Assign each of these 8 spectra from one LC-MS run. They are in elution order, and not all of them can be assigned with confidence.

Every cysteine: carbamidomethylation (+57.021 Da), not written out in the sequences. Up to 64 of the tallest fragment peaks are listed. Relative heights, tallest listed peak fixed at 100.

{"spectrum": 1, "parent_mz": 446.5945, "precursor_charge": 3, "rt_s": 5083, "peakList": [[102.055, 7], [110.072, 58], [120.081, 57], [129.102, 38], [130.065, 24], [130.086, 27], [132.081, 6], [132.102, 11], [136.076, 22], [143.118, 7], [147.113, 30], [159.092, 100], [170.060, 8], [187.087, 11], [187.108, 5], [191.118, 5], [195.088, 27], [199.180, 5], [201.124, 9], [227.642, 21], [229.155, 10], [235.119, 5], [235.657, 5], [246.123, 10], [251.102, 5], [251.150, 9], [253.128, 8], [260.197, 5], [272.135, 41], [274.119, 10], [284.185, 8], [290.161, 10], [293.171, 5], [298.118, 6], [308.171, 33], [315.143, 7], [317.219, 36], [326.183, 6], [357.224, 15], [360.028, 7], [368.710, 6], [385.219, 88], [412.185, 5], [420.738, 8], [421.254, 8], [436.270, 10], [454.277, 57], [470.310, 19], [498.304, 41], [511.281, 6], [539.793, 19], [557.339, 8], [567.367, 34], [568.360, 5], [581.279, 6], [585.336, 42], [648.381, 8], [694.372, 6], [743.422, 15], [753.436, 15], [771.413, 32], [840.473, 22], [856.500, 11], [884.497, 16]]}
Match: LNIMIWLGLHK
Reliability: 80%
Other possibilities: -
Measured neutral mass: 1336.762 Da
Marked peaks:
* 159.092 = immonium W
* 110.072 = immonium H
* 454.277 = y_4
* 585.336 = b_5
* 129.102 = y_1-H2O
* 567.367 = y_5
* 308.171 = internal GLH
* 771.413 = b_6
* 147.113 = y_1
* 130.086 = y_1-NH3
* 227.642 = y_4²⁺
* 884.497 = b_7
* 743.422 = a_6
* 753.436 = y_6
* 436.270 = y_4-H2O
* 421.254 = internal LGLH
* 284.185 = y_5²⁺
* 368.710 = y_6-NH3²⁺

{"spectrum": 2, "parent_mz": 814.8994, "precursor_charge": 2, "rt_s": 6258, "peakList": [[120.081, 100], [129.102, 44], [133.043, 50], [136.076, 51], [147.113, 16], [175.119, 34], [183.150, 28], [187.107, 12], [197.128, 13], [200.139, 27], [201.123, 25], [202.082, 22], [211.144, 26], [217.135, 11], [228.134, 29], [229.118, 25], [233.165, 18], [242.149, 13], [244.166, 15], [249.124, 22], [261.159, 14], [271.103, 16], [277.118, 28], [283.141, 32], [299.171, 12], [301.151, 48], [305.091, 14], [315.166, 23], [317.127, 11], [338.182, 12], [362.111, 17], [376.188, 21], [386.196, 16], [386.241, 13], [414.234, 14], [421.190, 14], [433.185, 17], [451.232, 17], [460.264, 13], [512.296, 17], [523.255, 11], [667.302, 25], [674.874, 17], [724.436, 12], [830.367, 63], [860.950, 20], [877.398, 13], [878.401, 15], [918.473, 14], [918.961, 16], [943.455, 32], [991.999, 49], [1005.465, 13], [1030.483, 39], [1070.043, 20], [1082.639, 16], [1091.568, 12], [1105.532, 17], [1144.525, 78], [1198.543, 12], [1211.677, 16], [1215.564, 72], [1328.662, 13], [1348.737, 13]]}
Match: VSNLANSIYSEFER
Reliability: 99%
Other possibilities: -
PTMs: none
Explained intensity: 53%
Protein's organism: Nematostella vectensis
Measured neutral mass: 1627.784 Da
Marked peaks:
* 120.081 = immonium F
* 1144.525 = y_9
* 1215.564 = y_10
* 830.367 = y_6
* 136.076 = immonium Y
* 301.151 = b_3
* 1030.483 = y_8
* 175.119 = y_1
* 943.455 = y_7
* 283.141 = b_3-H2O
* 228.134 = internal NL
* 277.118 = internal EF
* 200.139 = internal NL-CO
* 667.302 = y_5
* 201.123 = internal SI
* 315.166 = internal SNL
* 249.124 = internal EF-CO
* 202.082 = internal SN
* 451.232 = y_3
* 414.234 = b_4
* 386.241 = a_4
* 1198.543 = y_10-NH3
* 299.171 = internal NLA
* 187.107 = b_2

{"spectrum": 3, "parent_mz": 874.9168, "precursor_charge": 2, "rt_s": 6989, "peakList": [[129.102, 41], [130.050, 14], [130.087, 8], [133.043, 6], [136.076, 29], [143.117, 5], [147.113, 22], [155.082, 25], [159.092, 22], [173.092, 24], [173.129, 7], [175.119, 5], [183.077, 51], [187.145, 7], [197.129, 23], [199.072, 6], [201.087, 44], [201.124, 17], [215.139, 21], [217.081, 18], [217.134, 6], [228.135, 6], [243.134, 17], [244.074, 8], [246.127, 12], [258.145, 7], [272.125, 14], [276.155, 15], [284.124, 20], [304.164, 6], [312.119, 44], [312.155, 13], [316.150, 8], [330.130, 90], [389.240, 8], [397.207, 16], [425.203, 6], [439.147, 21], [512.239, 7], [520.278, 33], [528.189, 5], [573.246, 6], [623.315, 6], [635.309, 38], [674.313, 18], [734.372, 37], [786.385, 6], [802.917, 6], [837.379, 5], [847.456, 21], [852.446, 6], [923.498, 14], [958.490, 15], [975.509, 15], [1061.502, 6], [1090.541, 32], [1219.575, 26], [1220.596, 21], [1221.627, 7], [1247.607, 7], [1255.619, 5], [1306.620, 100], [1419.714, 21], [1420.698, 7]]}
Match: EAEISEDQIVDMLEK
Reliability: 99%
Other possibilities: -
PTMs: none
Explained intensity: 67%
Protein's organism: Nematostella vectensis
Measured neutral mass: 1747.819 Da
Marked peaks:
* 1306.620 = y_11
* 330.130 = b_3
* 183.077 = b_2-H2O
* 201.087 = b_2
* 312.119 = b_3-H2O
* 129.102 = y_1-H2O
* 635.309 = y_5
* 734.372 = y_6
* 520.278 = y_4
* 1090.541 = y_9
* 1219.575 = y_10
* 173.092 = a_2
* 147.113 = y_1
* 215.139 = internal EI-CO
* 1419.714 = y_12
* 847.456 = y_7
* 217.081 = internal SE
* 243.134 = internal EI
* 201.124 = internal IS
* 276.155 = y_2
* 975.509 = y_8
* 958.490 = y_8-NH3
* 130.087 = y_1-NH3
* 389.240 = y_3
* 258.145 = y_2-H2O
* 173.129 = internal IS-CO
* 512.239 = b_5-H2O
* 425.203 = b_4-H2O
* 199.072 = internal SE-H2O

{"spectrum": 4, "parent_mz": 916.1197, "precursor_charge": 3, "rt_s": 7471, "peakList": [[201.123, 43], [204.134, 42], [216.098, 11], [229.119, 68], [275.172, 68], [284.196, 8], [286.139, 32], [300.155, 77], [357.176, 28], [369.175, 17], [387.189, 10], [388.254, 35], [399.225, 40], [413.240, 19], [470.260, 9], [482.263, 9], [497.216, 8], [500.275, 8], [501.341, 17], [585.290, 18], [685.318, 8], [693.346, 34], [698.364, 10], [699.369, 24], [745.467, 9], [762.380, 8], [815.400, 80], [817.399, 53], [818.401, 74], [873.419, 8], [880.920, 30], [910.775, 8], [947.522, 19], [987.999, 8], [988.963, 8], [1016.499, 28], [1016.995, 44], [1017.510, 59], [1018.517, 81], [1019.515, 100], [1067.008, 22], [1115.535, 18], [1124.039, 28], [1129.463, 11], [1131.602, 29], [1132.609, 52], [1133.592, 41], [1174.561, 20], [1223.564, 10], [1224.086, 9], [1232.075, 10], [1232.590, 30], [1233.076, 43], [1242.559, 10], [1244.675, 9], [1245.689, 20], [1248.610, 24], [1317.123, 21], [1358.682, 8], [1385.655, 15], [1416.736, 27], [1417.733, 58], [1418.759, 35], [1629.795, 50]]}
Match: IGLDTNTGTLMPFHDADSDMLLIAGK
Reliability: 99%
Other possibilities: -
PTMs: none
Explained intensity: 43%
Protein's organism: Nematostella vectensis
Measured neutral mass: 2745.337 Da
Marked peaks:
* 815.400 = y_15²⁺
* 275.172 = y_3
* 1629.795 = y_15
* 1016.995 = y_19²⁺ M+1
* 204.134 = y_2
* 1133.592 = y_11
* 399.225 = b_4
* 388.254 = y_4
* 693.346 = y_13²⁺
* 286.139 = internal GLD
* 880.920 = y_16²⁺
* 1124.039 = y_21²⁺
* 1016.499 = y_19²⁺
* 1248.610 = y_12
* 1067.008 = y_20²⁺
* 1317.123 = y_25²⁺
* 1174.561 = y_22²⁺
* 947.522 = y_9
* 1115.535 = y_21-NH3²⁺
* 501.341 = y_5
* 1385.655 = y_13
* 387.189 = internal GLDT
* 1232.075 = y_23²⁺
* 1223.564 = y_23-NH3²⁺
* 482.263 = b_5-H2O
* 745.467 = y_7
* 284.196 = b_3
* 987.999 = y_18²⁺
* 497.216 = internal PFHD
* 500.275 = b_5
* 873.419 = b_9

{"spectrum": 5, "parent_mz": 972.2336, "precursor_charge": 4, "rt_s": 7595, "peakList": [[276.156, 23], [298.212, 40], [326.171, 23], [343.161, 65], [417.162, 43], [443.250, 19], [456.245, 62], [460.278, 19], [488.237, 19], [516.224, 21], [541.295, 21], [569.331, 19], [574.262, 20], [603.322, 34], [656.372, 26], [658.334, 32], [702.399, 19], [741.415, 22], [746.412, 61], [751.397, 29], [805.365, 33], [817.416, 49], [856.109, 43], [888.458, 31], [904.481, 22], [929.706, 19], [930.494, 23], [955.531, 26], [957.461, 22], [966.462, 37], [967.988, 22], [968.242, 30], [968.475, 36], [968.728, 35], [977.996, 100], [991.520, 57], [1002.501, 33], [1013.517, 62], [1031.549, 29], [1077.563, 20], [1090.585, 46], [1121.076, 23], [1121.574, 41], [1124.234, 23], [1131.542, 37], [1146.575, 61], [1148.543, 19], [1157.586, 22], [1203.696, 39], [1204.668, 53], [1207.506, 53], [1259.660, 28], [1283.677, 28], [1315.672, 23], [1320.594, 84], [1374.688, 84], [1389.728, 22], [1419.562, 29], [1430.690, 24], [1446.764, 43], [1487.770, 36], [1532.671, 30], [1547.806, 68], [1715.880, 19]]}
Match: TAEDVGFDKEDIPDLSKAPNSLLDALENHYQALEK
Reliability: 99%
Other possibilities: -
PTMs: none
Explained intensity: 41%
Protein's organism: Nematostella vectensis
Measured neutral mass: 3884.905 Da
Marked peaks:
* 977.996 = y_17²⁺
* 1320.594 = b_12
* 1013.517 = y_18²⁺
* 1207.506 = b_11
* 417.162 = b_4
* 856.109 = y_23³⁺
* 1121.574 = y_20²⁺ M+1
* 1131.542 = y_9
* 966.462 = b_18²⁺
* 1002.501 = y_8
* 658.334 = y_11²⁺
* 888.458 = y_7
* 1532.671 = b_14
* 751.397 = y_6
* 1430.690 = y_12
* 1315.672 = y_11
* 326.171 = internal DIP
* 1124.234 = y_30³⁺
* 1121.076 = y_20²⁺
* 276.156 = y_2
* 957.461 = b_18-H2O²⁺
* 541.295 = internal PDLSK
* 516.224 = b_5
* 1077.563 = y_19²⁺
* 443.250 = y_4-NH3
* 460.278 = y_4
* 488.237 = a_5

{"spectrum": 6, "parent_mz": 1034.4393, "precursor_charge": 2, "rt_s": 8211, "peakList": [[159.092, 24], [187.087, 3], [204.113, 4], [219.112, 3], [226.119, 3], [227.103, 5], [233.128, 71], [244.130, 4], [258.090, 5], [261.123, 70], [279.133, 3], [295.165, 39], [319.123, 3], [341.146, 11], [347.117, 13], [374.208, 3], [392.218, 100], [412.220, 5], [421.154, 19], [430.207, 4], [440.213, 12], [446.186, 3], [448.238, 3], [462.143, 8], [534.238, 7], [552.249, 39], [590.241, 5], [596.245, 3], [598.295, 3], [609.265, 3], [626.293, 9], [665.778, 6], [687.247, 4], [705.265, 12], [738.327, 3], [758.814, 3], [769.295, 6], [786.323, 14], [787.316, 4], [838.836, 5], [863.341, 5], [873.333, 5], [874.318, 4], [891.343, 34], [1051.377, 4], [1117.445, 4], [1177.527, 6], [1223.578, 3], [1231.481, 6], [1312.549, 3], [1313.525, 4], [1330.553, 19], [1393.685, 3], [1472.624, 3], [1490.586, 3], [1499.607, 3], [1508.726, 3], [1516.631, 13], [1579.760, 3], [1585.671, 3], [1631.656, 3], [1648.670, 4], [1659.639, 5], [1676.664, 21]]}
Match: KDWCDWPENVWCPYL
Reliability: 99%
Other possibilities: -
PTMs: only the fixed ones
Explained intensity: 90%
Protein's organism: Nematostella vectensis
Measured neutral mass: 2066.864 Da
Marked peaks:
* 392.218 = y_3
* 233.128 = internal PY-CO
* 261.123 = internal PY
* 295.165 = y_2
* 552.249 = y_4
* 891.343 = b_6
* 159.092 = immonium W
* 1676.664 = b_12
* 421.154 = internal CPY
* 1330.553 = b_10
* 786.323 = internal PENVWC
* 1516.631 = b_11
* 347.117 = internal WC
* 440.213 = internal PENV
* 705.265 = b_5
* 341.146 = internal PEN
* 626.293 = internal PENVW
* 462.143 = internal DWC
* 534.238 = y_4-H2O
* 1231.481 = b_9
* 1177.527 = y_9
* 665.778 = b_10²⁺
* 873.333 = b_6-H2O
* 227.103 = b_2-NH3
* 590.241 = b_4
* 1659.639 = b_12-NH3
* 838.836 = b_12²⁺
* 258.090 = internal CP
* 430.207 = b_3
* 1117.445 = b_8
* 1313.525 = b_10-NH3
* 874.318 = b_6-NH3
* 244.130 = b_2
* 687.247 = b_5-H2O
* 1648.670 = a_12
* 1499.607 = b_11-NH3
* 738.327 = y_5
* 758.814 = b_11²⁺
* 374.208 = y_3-H2O
* 1312.549 = b_10-H2O
* 446.186 = internal VWC
* 319.123 = internal WC-CO
* 226.119 = b_2-H2O

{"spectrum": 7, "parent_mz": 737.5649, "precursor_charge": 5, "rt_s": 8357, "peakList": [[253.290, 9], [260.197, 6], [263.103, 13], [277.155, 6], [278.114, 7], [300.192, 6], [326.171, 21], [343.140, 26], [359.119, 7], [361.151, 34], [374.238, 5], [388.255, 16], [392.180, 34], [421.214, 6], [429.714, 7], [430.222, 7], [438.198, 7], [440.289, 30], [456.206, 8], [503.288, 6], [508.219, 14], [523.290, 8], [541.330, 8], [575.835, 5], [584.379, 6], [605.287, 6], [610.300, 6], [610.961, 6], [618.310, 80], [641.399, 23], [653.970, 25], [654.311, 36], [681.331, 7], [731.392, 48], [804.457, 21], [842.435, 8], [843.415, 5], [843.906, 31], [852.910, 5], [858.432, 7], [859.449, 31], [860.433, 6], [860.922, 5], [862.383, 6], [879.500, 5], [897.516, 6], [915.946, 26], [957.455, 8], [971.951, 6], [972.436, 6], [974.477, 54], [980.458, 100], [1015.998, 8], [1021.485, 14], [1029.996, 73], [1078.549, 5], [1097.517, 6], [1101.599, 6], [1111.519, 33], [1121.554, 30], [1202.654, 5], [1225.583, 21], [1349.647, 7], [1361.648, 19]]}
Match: VHHELNQFCSVHTLQEVYIDLFDQIDENLK
Reliability: 99%
Other possibilities: -
PTMs: only the fixed ones
Explained intensity: 60%
Protein's organism: Nematostella vectensis
Measured neutral mass: 3682.788 Da
Marked peaks:
* 980.458 = b_16²⁺
* 618.310 = y_5
* 1029.996 = b_17²⁺
* 974.477 = y_8
* 731.392 = y_6
* 392.180 = internal EVY
* 1111.519 = b_18²⁺
* 859.449 = y_7
* 1121.554 = y_9
* 915.946 = b_15²⁺
* 653.970 = b_16³⁺
* 1225.583 = b_20²⁺
* 1021.485 = b_17-NH3²⁺
* 263.103 = internal FD
* 842.435 = y_7-NH3
* 957.455 = y_8-NH3
* 429.714 = b_7²⁺
* 359.119 = internal DEN
* 1349.647 = y_11
* 858.432 = b_7
* 610.961 = b_15³⁺
* 503.288 = y_4
* 260.197 = y_2
* 277.155 = internal YI
* 971.951 = b_16-NH3²⁺
* 374.238 = y_3

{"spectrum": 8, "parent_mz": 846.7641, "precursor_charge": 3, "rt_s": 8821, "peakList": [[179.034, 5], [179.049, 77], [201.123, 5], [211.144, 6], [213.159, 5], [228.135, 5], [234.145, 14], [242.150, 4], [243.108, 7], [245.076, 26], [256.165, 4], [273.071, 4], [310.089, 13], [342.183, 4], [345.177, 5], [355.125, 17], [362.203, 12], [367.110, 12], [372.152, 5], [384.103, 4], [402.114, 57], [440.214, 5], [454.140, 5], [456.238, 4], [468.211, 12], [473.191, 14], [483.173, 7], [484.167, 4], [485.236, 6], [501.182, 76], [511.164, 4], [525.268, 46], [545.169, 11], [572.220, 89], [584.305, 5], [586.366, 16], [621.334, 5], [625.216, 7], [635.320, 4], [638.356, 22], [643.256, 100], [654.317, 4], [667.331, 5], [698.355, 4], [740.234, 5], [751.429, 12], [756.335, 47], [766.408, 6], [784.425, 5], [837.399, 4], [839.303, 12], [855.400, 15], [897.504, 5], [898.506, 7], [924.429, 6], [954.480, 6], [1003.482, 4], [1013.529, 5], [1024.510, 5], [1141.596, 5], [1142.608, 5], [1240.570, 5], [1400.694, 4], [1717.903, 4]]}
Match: QGADLVSILNQEEQDFLIYQSK
Reliability: 99%
Other possibilities: -
PTMs: none
Explained intensity: 22%
Protein's organism: Nematostella vectensis
Measured neutral mass: 2537.270 Da
Marked peaks:
* 525.268 = y_4
* 638.356 = y_5
* 355.125 = b_4-NH3
* 234.145 = y_2
* 468.211 = b_5-NH3
* 362.203 = y_3
* 751.429 = y_6
* 898.506 = y_7
* 485.236 = b_5
* 766.408 = b_8-H2O
* 345.177 = y_3-NH3
* 584.305 = b_6
* 1142.608 = y_9 M+1
* 897.504 = b_9
* 1141.596 = y_9
* 1013.529 = y_8
* 372.152 = b_4
* 784.425 = b_8
* 654.317 = b_7-NH3

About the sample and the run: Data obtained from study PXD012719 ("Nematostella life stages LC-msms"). Organism(s): Nematostella vectensis. Protein cleavage by trypsin. The fragmentation method was HCD, and the measurements were made on Q Exactive.